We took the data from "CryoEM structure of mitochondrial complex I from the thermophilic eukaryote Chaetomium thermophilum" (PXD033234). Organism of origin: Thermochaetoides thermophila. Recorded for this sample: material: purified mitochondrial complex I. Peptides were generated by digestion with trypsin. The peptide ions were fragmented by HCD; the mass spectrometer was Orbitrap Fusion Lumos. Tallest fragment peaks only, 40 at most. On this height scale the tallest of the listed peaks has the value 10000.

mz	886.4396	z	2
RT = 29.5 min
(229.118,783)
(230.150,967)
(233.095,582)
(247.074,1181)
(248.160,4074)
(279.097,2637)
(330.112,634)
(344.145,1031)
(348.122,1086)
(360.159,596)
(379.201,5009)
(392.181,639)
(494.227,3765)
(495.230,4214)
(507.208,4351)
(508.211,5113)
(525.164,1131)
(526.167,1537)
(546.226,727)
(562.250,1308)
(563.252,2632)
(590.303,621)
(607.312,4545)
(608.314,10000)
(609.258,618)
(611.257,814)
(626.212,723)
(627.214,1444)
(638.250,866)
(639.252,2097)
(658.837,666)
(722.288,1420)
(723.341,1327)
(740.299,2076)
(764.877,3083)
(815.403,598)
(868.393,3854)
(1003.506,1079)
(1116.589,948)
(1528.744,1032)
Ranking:
- AATPDAEIDAKAAEEAAK, 0.90
Elemental formula: C74H122N20O30; Monoisotopic mass: 1770.8636 Da; Precursor error: +0.6 ppm; Intensity explained: 9%; From protein: Presequence translocated-associated motor subunit PAM17 (CTHT_0055970, G0SC53); Position in protein: 92-109; Residues whose order the peaks leave open: P4-D5, A6-E7, D9-K18
Labelled peaks:
| m/z | ion |
|---|---|
| 658.84 | y13^2 |
| 764.88 | y15^2 |
| 815.40 | y16^2 |
| 1003.51 | y10 |
| 1116.59 | y11 |
| 1528.74 | y15 |